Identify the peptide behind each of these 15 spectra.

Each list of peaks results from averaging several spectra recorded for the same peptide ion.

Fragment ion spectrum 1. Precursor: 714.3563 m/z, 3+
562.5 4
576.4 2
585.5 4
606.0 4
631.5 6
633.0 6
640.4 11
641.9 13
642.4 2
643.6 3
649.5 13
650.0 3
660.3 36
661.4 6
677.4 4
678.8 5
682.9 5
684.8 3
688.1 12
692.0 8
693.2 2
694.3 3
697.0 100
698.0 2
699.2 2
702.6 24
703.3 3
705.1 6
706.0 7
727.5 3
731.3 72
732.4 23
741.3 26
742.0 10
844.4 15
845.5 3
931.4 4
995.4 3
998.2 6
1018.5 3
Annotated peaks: b13-H2O++ = 697.0, y7 = 731.3, y6 = 660.3, b14++ or a7 = 741.3, y7 isotope = 732.4, y8 = 844.4, b12++ = 649.5, b12-H2O++ = 640.4, b13++ = 706.0, y6 isotope = 661.4, y9 = 931.4, b9 = 995.4, y10 = 1018.5, y8 isotope = 845.5
Candidate sequences:
1. AAEHSIC(cam)LLQSSIAPDEATK - 90%
Order not shown by the fragments: A1-L9, P15-K20

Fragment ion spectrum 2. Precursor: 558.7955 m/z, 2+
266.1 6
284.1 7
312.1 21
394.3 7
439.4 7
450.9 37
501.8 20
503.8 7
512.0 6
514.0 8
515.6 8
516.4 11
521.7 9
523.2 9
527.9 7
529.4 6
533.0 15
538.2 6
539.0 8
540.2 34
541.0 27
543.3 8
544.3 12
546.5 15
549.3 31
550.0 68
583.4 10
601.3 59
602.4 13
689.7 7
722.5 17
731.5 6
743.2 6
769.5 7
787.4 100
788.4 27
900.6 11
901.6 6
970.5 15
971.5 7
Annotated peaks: y6 = 787.4, prec-H2O++ = 550.0, y5 = 601.3, y7++ = 450.9, y6 isotope = 788.4, b3-H2O = 312.1, b8 = 970.5, y5 isotope = 602.4, y4 = 544.3, y7 = 900.6, y2 = 284.1, b8 isotope = 971.5, y6++ = 394.3, y6-H2O = 769.5, y7 isotope = 901.6, y2-H2O = 266.1
Candidate sequences:
1. DTIWGFLHK - 99%
Order not shown by the fragments: D1-T2, F6-L7

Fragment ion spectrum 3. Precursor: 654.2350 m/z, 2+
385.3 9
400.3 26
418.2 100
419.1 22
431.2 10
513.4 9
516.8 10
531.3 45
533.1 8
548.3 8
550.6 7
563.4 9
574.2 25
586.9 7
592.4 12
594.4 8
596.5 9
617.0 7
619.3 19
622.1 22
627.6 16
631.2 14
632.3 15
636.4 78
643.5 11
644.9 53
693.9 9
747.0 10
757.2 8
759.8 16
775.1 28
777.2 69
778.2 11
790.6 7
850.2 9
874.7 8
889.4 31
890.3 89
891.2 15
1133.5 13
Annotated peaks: y3 = 418.2, b7 = 890.3, b6 = 777.2, prec-H2O++ = 644.9, y4 = 531.3, y7 = 889.4, y3-H2O = 400.3, b3 = 419.1, b7 isotope = 891.2, b5-NH3 = 631.2, b9 = 1133.5, b6 isotope = 778.2, b4 = 533.1
Candidate sequences:
1. C(pyrocam)DC(cam)NDEINER - 99%
Order not shown by the fragments: C1-C3, D5-E6, N8-E9

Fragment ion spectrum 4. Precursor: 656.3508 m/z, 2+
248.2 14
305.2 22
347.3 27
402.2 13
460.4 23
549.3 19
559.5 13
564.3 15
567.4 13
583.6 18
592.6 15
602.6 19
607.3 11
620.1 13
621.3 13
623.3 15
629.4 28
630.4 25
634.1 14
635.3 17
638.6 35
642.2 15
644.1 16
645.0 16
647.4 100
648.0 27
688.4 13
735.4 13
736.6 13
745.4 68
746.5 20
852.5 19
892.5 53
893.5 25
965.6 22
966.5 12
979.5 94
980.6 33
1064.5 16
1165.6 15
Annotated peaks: prec-H2O++ = 647.4, y9 = 979.5, y7 = 745.4, y8 = 892.5, y9 isotope = 980.6, y3 = 347.3, y8 isotope = 893.5, y4 = 460.4, b10 = 965.6, a4 = 305.2, y7 isotope = 746.5, b9 = 852.5, b6-H2O = 549.3, b11 = 1064.5, y11++ = 592.6, b12 = 1165.6, y2 = 248.2, y5 = 559.5, b6 = 567.4, y6 = 688.4, b8-H2O = 735.4, b5-H2O = 402.2, b10 isotope = 966.5
Candidate sequences:
1. GAGFSFGEVIVTK - 99%
Order not shown by the fragments: G1-A2, G3-F4

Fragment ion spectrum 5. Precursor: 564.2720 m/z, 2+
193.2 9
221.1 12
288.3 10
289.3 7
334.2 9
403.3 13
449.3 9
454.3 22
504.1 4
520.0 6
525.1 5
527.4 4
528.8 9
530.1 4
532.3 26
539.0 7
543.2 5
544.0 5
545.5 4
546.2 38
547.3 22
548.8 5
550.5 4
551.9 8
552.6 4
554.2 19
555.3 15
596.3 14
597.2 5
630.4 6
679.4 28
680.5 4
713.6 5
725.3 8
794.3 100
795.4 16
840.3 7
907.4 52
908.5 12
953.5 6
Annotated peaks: y6 = 794.3, y7 = 907.4, y5 = 679.4, y4 = 532.3, y7++ = 454.3, y6 isotope = 795.4, b5 = 596.3, y3 = 403.3, b2 = 221.1, y7 isotope = 908.5, y2 = 288.3, a2 = 193.2, b4 = 449.3, b3 = 334.2, b6 = 725.3, b7 = 840.3, b8 = 953.5, b5 isotope = 597.2, y5 isotope = 680.5
Candidate sequences:
1. GYIDFEDLR - 99%
Order not shown by the fragments: G1-Y2

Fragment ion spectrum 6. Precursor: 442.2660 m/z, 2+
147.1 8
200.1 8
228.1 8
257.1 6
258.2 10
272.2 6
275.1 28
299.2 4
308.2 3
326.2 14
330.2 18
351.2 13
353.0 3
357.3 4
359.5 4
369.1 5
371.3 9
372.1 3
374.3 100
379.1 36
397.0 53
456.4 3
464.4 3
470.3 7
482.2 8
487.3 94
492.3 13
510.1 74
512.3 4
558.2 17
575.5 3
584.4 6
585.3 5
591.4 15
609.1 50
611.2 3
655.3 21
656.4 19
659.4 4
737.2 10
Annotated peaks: y3 = 374.3, y4 = 487.3, b5 = 510.1, b4 = 397.0, b6 = 609.1, b4-H2O = 379.1, y2 = 275.1, y6++ = 330.2, y5 = 558.2, b6-H2O = 591.4, b3 = 326.2, b5-H2O = 492.3, b7 = 737.2, y1 = 147.1, a5 = 482.2, y4-NH3 = 470.3, y2-H2O = 257.1, y6 = 659.4, b3-H2O = 308.2
Candidate sequences:
1. E(pyro)LTALVQK - 99%
Order not shown by the fragments: E1-L2

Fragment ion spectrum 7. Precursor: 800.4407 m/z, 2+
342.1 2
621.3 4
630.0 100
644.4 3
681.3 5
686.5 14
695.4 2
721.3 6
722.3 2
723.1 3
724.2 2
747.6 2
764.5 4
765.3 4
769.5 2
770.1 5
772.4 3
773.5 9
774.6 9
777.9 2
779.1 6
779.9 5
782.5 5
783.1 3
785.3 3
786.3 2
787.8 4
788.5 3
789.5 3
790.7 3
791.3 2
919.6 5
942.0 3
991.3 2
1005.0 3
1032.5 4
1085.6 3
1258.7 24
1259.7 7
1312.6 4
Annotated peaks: y10++ = 630.0, y10 = 1258.7, y11++ = 686.5, y10 isotope = 1259.7, y7 = 919.6, b6 = 681.3, y8 = 1032.5, b11 = 1312.6, y6 = 772.4, b9 = 1085.6, y5 = 644.4, b3 = 342.1
Candidate sequences:
1. DIIPELFQENIIR - 99%
Order not shown by the fragments: D1-I2, P4-E5, N10-I11, I12-R13

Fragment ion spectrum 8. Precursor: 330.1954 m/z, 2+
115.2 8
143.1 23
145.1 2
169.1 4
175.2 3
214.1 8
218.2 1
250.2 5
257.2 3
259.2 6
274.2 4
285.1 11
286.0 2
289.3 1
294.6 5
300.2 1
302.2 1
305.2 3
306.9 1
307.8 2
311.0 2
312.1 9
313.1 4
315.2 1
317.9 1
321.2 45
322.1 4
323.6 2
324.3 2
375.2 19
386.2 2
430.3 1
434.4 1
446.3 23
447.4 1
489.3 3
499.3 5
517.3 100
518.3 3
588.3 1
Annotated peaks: y5 = 517.3, prec-H2O++ = 321.2, y4 = 446.3, b2 = 143.1, y3 = 375.2, b4 = 285.1, b3 = 214.1, a2 = 115.2, y5++ = 259.2, y5-H2O = 499.3, y2 = 274.2, y5 isotope = 518.3, y1 = 175.2, b5 = 386.2, y4 isotope = 447.4
Candidate sequences:
1. AAAATVR - 99%
Order not shown by the fragments: none

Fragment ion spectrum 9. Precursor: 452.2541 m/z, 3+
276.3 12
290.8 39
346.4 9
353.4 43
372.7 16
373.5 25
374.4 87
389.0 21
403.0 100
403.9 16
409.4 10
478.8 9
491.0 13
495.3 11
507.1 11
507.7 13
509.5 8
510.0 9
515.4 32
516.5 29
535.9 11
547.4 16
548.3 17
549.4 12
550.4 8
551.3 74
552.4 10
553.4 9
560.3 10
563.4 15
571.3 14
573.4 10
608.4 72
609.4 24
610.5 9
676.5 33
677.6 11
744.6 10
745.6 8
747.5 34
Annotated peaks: y7++ = 403.0, y6++ = 374.4, b5 = 551.3, b6 = 608.4, y6 = 747.5, b5++ = 276.3, b5 isotope = 552.4
Candidate sequences:
1. HADLNGYLVKPK - 85%
Order not shown by the fragments: H1-N5, Y7-K12

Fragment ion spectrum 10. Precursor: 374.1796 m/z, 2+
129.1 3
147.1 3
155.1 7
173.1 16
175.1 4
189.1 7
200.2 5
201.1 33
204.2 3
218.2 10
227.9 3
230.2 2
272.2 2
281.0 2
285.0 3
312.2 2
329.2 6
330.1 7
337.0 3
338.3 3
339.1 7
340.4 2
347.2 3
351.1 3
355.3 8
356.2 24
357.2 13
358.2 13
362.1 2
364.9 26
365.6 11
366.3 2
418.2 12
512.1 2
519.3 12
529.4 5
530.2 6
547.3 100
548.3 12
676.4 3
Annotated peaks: y5 = 547.3, b2 = 201.1, a2 = 173.1, y5 isotope = 548.3, y4 = 418.2, y2 = 218.2, b3 = 330.1, b5 = 530.2, y3-H2O = 329.2, y2-H2O = 200.2, y6 = 676.4, y1-H2O = 129.1, y1 = 147.1, y3 = 347.2, b3-H2O = 312.2
Candidate sequences:
1. AEEAEAK - 99%
Order not shown by the fragments: none

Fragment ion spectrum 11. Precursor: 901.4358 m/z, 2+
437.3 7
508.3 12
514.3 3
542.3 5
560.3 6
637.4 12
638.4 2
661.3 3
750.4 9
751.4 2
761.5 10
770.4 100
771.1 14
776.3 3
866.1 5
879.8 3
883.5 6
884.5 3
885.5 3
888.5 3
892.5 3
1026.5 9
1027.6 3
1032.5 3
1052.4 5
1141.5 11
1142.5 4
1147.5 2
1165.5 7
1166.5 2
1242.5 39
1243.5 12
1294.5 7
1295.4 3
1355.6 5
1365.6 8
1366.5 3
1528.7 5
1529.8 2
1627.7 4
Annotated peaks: y13++ = 770.4, y10 = 1242.5, y4 = 508.3, y10 isotope = 1243.5, y5 = 637.4, y9 = 1141.5, y13-H2O++ = 761.5, y8 = 1026.5, y6 = 750.4, b12 = 1365.6, y3 = 437.3, b11 = 1294.5, b10 = 1165.5, b5 = 560.3, b9 = 1052.4, b5-H2O = 542.3, b13 = 1528.7, y11 = 1355.6, y9 isotope = 1142.5, b14 = 1627.7, b7 = 776.3, b11 isotope = 1295.4, b12 isotope = 1366.5, y8 isotope = 1027.6, prec-H2O++ = 892.5, b6 = 661.3, y6 isotope = 751.4, y5 isotope = 638.4, b10 isotope = 1166.5, b10-H2O = 1147.5, b13 isotope = 1529.8
Candidate sequences:
1. FDPSITDEFLEAYVR - 99%
Order not shown by the fragments: F1-D2, P3-S4, E8-F9

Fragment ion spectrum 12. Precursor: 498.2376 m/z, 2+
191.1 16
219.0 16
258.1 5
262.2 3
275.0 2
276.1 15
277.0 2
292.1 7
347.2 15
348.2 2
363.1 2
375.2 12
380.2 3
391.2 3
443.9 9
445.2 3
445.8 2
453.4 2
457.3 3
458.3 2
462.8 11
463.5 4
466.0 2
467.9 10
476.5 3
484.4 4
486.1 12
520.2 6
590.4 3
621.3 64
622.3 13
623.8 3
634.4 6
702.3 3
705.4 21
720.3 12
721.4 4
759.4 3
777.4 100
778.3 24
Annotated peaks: y7 = 777.4, y5 = 621.3, y7 isotope = 778.3, b2 = 219.0, a2 = 191.1, a4 = 347.2, y2 or b3 = 276.1, y5 isotope = 622.3, b4 = 375.2, y6 or b7 = 720.3, y8++ = 462.8, y4 = 520.2, y7-H2O = 759.4, y3 = 391.2
Candidate sequences:
1. AFGVTEDEK - 99%
Order not shown by the fragments: G3-V4, D7-K9

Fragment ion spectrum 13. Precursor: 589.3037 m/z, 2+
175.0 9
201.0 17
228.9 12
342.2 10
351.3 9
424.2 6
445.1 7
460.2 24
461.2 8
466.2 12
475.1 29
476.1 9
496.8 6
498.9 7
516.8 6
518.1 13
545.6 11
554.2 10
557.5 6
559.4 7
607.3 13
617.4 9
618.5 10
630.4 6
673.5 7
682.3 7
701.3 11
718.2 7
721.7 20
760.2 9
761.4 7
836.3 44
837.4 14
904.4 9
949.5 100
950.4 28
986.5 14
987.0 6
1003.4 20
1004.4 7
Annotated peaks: y7 = 949.5, y6 = 836.3, y7++ = 475.1, y7 isotope = 950.4, y3 = 460.2, b8 = 1003.4, a2 = 201.0, y6 isotope = 837.4, b8-NH3 = 986.5, y4 = 607.3, b2 = 228.9, y7-H2O++ = 466.2, b6-NH3 = 701.3, b3 = 342.2, b5-NH3 = 554.2, y1 = 175.0, b7 = 904.4, y3 isotope = 461.2, b8 isotope = 1004.4, b6 = 718.2
Candidate sequences:
1. DILDNFWVR - 99%
Order not shown by the fragments: D1-I2, D4-N5

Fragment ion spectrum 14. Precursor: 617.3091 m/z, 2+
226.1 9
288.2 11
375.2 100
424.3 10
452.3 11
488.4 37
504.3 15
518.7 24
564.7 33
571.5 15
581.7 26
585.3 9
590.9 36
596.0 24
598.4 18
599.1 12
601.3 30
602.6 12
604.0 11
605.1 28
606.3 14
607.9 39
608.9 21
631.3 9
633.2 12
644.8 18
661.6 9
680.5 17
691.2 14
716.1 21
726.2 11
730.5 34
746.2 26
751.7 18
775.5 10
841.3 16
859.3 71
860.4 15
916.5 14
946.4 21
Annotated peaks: y3 = 375.2, b7 = 859.3, prec-H2O++ = 607.9, y4 = 488.4, y6 = 730.5, y5 = 601.3, b6 = 746.2, b8 = 946.4, b7-H2O = 841.3, b4 = 504.3, b7 isotope = 860.4, y7 = 916.5, b5 = 633.2, y2 = 288.2
Candidate sequences:
1. DSDWELISLR - 99%
Order not shown by the fragments: D1-D3, L9-R10

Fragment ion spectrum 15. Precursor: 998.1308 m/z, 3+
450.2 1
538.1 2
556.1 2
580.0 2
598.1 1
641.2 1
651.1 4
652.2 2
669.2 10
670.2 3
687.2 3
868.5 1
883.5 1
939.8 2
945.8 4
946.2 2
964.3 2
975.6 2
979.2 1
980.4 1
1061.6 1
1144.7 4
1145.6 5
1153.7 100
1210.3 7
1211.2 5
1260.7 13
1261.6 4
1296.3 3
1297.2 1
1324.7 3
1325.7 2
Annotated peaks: y23++ = 1153.7, y25++ = 1260.7, b7-H2O = 669.2, y24++ = 1210.3, y28+++ = 945.8, y23-H2O++ = 1144.7, b7-H2O isotope = 670.2, y27++ = 1324.7, b7 = 687.2, y26++ = 1296.3
Candidate sequences:
1. ASWGATIPSGDVDEDNNGHGTHVAGTIASR - 90%
Order not shown by the fragments: A1-S2, P8-R30

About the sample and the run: Source species: Schizosaccharomyces pombe. Note that fragmentation was by CID. Fragment tolerance: 0.5 m/z.